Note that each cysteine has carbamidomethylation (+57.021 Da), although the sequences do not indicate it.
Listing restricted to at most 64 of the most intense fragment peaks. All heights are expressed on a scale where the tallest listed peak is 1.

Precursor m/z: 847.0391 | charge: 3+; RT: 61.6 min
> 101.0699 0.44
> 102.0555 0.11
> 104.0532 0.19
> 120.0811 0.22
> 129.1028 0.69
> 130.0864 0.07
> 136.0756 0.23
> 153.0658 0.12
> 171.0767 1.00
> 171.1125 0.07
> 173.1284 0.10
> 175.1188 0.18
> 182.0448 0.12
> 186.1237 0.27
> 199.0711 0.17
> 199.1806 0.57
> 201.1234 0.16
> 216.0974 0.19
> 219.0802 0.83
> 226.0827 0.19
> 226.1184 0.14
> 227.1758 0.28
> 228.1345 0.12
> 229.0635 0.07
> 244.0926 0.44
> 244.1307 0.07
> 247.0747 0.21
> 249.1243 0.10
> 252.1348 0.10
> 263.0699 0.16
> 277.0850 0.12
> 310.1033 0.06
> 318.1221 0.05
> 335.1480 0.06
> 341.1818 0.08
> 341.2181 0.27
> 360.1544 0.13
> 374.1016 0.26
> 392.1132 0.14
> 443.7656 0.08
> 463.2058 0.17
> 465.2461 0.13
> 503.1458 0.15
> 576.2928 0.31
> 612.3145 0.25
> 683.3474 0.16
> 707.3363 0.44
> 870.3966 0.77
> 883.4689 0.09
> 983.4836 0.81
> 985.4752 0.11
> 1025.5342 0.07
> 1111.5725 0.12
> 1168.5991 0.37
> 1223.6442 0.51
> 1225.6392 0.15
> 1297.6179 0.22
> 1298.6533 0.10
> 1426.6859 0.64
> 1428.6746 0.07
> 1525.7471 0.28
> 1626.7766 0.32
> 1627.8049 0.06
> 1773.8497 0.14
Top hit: DMQDM(ox)EFTVEEGKLYMLQCR
ID confidence: favoured
Other candidates: DM(ox)QDMEFTVEEGKLYMLQCR [outside chance]
The doubt is over which residue is modified.
Ion assignments, taking the likeliest candidate: 101.0699 [immonium Q], 102.0555 [immonium E], 104.0532 [immonium M], 120.0811 [immonium F], 136.0756 [immonium Y], 173.1284 [TV-CO internal], 175.1188 [y1], 186.1237 [GK internal], 201.1234 [TV internal], 216.0974 [QD-CO internal], 219.0802 [a2], 229.0635 [b2-H2O], 244.0926 [QD internal], 247.0747 [b2], 249.1243 [FT internal], 263.0699 [DM(ox) internal], 277.0850 [M(ox)E internal], 318.1221 [y2-NH3], 335.1480 [y2], 374.1016 [DM(ox)E-H2O internal], 392.1132 [DM(ox)E internal], 463.2058 [y3], 576.2928 [y4], 707.3363 [y5], 870.3966 [y6], 983.4836 [y7], 1111.5725 [y8], 1168.5991 [y9], 1297.6179 [y10], 1426.6859 [y11], 1525.7471 [y12], 1626.7766 [y13], 1773.8497 [y14]
Further peaks fit a co-eluting peptide: IINEPTAASLAFGFNK, 2+, precursor 846.95. Ions: 227.1758 [b2], 341.2181 [b3], 465.2461 [y4], 612.3145 [y5], 683.3474 [y6], 883.4689 [y8], 1025.5342 [y10], 1223.6442 [y12]

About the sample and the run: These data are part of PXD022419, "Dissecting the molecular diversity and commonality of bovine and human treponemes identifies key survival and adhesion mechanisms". Conditions of this sample: material: cell pellet. The enzyme used for digestion was trypsin. The instrument used was Q Exactive.